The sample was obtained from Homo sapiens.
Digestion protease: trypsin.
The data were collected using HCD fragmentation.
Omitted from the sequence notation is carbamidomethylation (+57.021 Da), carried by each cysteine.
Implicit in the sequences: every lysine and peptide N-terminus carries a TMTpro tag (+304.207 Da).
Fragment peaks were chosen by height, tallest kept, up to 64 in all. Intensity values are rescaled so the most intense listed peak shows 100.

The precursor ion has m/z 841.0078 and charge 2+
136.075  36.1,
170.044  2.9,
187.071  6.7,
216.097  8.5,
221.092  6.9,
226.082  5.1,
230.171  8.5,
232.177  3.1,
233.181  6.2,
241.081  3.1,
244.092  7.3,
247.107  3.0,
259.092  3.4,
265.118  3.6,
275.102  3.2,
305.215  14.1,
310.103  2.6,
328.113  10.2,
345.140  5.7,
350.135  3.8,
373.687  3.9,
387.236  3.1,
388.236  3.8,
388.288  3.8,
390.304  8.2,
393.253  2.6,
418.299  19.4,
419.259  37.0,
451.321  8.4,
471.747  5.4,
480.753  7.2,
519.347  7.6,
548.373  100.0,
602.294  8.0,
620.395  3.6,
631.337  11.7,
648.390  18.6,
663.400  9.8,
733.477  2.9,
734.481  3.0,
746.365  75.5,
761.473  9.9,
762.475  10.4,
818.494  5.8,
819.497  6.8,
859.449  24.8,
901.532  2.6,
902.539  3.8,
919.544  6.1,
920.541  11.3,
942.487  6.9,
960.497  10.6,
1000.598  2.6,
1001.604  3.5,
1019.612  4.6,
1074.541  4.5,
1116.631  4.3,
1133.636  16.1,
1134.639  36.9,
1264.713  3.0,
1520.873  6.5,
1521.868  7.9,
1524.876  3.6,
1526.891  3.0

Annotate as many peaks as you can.
ion	m/z
y1 +K	451.321
y2 +P	548.373
y3 +D	663.400
y4 +V	762.475
y6 +GT	920.541
b1 +L	418.299
b2 +T	519.347
b3 +E	648.390
b4 +L	761.473
b5 +G	818.494
b6 +T	919.544
b8 +VD	1133.636
b6-H2O	901.532
b7-H2O	1000.598
a1	390.304
a3	620.395
a4	733.477
cleaved tag	305.215

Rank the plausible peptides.
1) LTELGTVDPK, 99%

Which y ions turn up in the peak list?
y1, y2, y3, y4 and y6.